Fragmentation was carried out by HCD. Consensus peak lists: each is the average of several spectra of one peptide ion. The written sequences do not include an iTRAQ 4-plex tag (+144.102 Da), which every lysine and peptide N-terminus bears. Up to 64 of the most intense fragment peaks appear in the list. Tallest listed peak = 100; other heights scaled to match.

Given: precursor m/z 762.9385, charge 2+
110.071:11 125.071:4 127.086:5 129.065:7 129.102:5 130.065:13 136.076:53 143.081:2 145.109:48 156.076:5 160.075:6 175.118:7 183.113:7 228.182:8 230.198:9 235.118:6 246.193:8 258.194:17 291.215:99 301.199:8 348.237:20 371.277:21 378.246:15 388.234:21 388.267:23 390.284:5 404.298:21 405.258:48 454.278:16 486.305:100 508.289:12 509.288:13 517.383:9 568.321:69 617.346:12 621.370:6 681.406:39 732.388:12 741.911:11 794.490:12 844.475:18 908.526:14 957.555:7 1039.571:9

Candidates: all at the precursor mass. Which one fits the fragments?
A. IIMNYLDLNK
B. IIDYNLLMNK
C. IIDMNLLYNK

C, which is IIDMNLLYNK. Counting the matched b and y ions gives 4 for A, 6 for B and 13 for C.

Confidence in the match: confident
Peak labels: 486.305 b3+, 291.215 y1+, 568.321 y3+, 136.076 Imm-Y, 405.258 y2+, 145.109 whole tag, 681.406 y4+, 371.277 b2+, 388.234 y2-NH3+, 844.475 b6+, 258.194 b1+, 908.526 y6+, 617.346 b4+, 794.490 y5+, 230.198 a1+, 1039.571 y7+, 957.555 b7+